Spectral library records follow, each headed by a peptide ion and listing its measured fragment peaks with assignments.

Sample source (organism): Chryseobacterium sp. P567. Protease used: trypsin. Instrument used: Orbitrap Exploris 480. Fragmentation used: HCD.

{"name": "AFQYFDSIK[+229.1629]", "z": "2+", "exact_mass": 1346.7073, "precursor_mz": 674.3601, "masses": [110.07, 120.08, 136.08, 165.10, 175.12, 187.14, 191.12, 199.11, 202.08, 213.09, 215.14, 219.11, 227.10, 230.17, 236.14, 246.12, 247.11, 263.10, 264.13, 274.12, 276.13, 283.14, 284.12, 292.13, 310.14, 328.15, 347.17, 376.28, 395.23, 413.24, 422.17, 423.22, 439.20, 441.23, 447.31, 489.36, 510.23, 544.29, 544.37, 556.30, 576.40, 629.38, 657.38, 665.40, 672.39, 687.39, 691.42, 705.40, 803.43, 804.43, 820.42, 838.49, 859.45, 889.44, 907.46, 989.60, 1001.55, 1020.54, 1103.58, 1112.58, 1121.59, 1129.61, 1189.68, 1250.63], "heights": [6, 67, 15, 4, 4, 10, 48, 31, 14, 5, 5, 31, 48, 45, 5, 8, 11, 4, 15, 5, 16, 7, 9, 7, 16, 44, 29, 100, 5, 4, 5, 4, 4, 3, 32, 25, 4, 11, 7, 8, 62, 3, 7, 5, 5, 6, 62, 28, 4, 5, 27, 62, 6, 6, 69, 3, 42, 20, 3, 6, 22, 3, 12, 7], "ann": ["", "imm. F", "imm. Y", "", "", "", "a2", "", "", "", "", "b2", "", "whole tag", "", "", "", "FD internal", "QY-CO internal", "", "FQ internal", "", "", "QY internal", "", "", "b3", "y1", "", "", "", "", "FQY internal", "", "", "y2", "", "", "", "y7-H2O^2+", "y3", "", "", "", "", "", "y4", "", "", "", "", "y5", "", "", "", "", "y6", "", "", "y7-NH3", "", "y7", "", ""]}
Reliability: 99%

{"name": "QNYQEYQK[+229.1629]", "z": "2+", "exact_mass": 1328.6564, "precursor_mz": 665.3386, "masses": [136.08, 181.06, 181.10, 197.10, 198.09, 202.08, 208.07, 209.06, 215.11, 225.10, 226.08, 230.17, 233.09, 240.10, 241.08, 243.11, 250.12, 258.11, 275.10, 278.11, 292.13, 344.12, 360.17, 361.15, 372.12, 376.15, 376.28, 388.16, 389.15, 403.16, 404.14, 405.19, 406.17, 421.17, 453.75, 486.32, 487.31, 488.22, 499.19, 500.18, 504.33, 516.22, 517.20, 632.36, 645.26, 646.25, 647.82, 650.37, 656.33, 667.40, 778.43, 779.42, 796.44, 806.42, 889.46, 890.45, 906.49, 907.47, 924.50, 1052.53, 1087.56, 1157.53, 1201.60, 1212.57], "heights": [100, 13, 13, 10, 20, 15, 5, 6, 3, 33, 27, 33, 3, 4, 6, 34, 6, 13, 4, 4, 20, 24, 3, 16, 8, 3, 70, 14, 34, 3, 6, 4, 21, 9, 7, 6, 19, 3, 4, 6, 67, 7, 7, 3, 7, 7, 8, 3, 20, 94, 17, 5, 76, 3, 6, 3, 4, 25, 36, 3, 26, 3, 3, 6], "ann": ["imm. Y", "", "", "", "", "", "", "", "a2", "b2-H2O", "b2-NH3", "whole tag", "", "QE-H2O internal", "", "b2", "NY-CO internal", "QE internal", "", "NY internal", "YQ internal", "", "", "", "", "", "y1", "b3-H2O", "b3-NH3", "YQE-H2O internal", "", "", "b3", "YQE internal", "y5-H2O^2+", "y2-H2O", "y2-NH3", "", "", "", "y2", "b4-H2O", "b4-NH3", "", "b5-H2O", "b5-NH3", "", "y3-NH3", "precursor-H2O^2+", "y3", "y4-H2O", "y4-NH3", "y4", "", "", "", "y5-H2O", "y5-NH3", "y5", "", "y6", "", "y7", ""]}
Reliability: 90%